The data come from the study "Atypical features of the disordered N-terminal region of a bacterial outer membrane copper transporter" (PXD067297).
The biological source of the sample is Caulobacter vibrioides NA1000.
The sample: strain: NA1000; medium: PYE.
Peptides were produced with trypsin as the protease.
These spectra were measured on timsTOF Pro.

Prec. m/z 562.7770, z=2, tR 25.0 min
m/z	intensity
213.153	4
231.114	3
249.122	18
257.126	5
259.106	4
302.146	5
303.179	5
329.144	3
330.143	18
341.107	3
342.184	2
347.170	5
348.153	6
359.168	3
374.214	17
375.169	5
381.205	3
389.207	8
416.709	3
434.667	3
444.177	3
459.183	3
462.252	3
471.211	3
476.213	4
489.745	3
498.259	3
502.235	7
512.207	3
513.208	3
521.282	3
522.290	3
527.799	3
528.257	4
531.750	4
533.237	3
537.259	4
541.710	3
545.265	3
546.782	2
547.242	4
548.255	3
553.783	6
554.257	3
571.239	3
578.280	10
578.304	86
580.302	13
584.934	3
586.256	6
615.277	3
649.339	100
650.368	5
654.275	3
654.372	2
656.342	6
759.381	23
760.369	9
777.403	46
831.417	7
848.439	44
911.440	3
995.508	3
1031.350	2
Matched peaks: a(2) 249.122, internal QAG 257.126, b(2)-H2O 259.106, y(3) 303.179, b(3)-H2O 330.143, internal FAQ 347.170, b(3) 348.153, y(4) 374.214, y(8)^2+ 389.207, b(4)-NH3 459.183, b(4) 476.213, y(10)-NH3^2+ 489.745, y(10)^2+ 498.259, y(5) 521.282, b(5) 547.242, p-H2O^2+ 553.783, p-NH3^2+ 554.257, y(6) 578.304, b(6)-H2O 586.256, y(7) 649.339, y(8)-NH3 760.369, y(8) 777.403, y(9)-NH3 831.417, y(9) 848.439, y(10) 995.508
Suggested sequence: EFAQAGFAGAR (confidence 0.99)
Mods: none
Elemental formula: C50H73N15O15
Calculated mass: 1123.5411 Da
Precursor mass error: -1.4 ppm
Explained intensity: 72%
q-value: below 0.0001
Source protein: TetR-family transcriptional regulator (CCNA_02691, A0A0H3CAH4)
Residues: 40-50
Observed mass: 1123.539 Da